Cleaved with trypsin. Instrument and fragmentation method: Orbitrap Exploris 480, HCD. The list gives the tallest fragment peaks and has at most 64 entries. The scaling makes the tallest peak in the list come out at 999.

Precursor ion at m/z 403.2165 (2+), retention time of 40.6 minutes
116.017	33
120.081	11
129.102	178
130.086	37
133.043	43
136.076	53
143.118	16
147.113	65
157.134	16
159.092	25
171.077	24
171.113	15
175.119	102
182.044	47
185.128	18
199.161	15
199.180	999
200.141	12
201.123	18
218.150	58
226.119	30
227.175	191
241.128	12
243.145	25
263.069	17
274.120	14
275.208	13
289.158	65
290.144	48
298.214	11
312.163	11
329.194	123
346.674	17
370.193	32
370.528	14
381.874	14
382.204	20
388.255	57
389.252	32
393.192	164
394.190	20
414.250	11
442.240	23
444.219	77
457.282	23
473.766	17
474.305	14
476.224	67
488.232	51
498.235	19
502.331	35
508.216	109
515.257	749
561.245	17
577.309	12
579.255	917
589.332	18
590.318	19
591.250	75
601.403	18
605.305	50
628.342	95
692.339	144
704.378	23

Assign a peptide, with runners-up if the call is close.
1) LIADAM[Oxidation]R	0.98

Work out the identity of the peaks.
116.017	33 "?"
120.081	11 "?"
129.102	178 "?"
130.086	37 "?"
133.043	43 "?"
136.076	53 "?"
143.118	16 "?"
147.113	65 "?"
157.134	16 "IA-CO internal"
159.092	25 "?"
171.077	24 "?"
171.113	15 "?"
175.119	102 "y1"
182.044	47 "?"
185.128	18 "IA internal"
199.161	15 "?"
199.180	999 "a2"
200.141	12 "?"
201.123	18 "?"
218.150	58 "?"
226.119	30 "?"
227.175	191 "b2"
241.128	12 "?"
243.145	25 "?"
263.069	17 "?"
274.120	14 "?"
275.208	13 "?"
289.158	65 "?"
290.144	48 "?"
298.214	11 "b3"
312.163	11 "?"
329.194	123 "y3-CH4SO"
346.674	17 "y6^2"
370.193	32 "?"
370.528	14 "?"
381.874	14 "?"
382.204	20 "?"
388.255	57 "?"
389.252	32 "?"
393.192	164 "y3"
394.190	20 "?"
414.250	11 "?"
442.240	23 "?"
444.219	77 "y4-CH4SO"
457.282	23 "?"
473.766	17 "?"
474.305	14 "?"
476.224	67 "?"
488.232	51 "?"
498.235	19 "?"
502.331	35 "?"
508.216	109 "y4"
515.257	749 "y5-CH4SO"
561.245	17 "y5-H2O"
577.309	12 "?"
579.255	917 "y5"
589.332	18 "?"
590.318	19 "?"
591.250	75 "?"
601.403	18 "?"
605.305	50 "?"
628.342	95 "y6-CH4SO"
692.339	144 "y6"
704.378	23 "?"

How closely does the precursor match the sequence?
Error +2.6 ppm vs. calculated m/z 403.2155.

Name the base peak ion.
You are looking at a2 at m/z 199.180, which corresponds to the first 2 residues (LI), charge 1+, minus CO.

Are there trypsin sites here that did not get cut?
None.

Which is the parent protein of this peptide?
Chaperonin GroEL (groEL, Q8A6P8, Bacteroides thetaiotaomicron), residues 161 to 167 (shared; other genes: 4).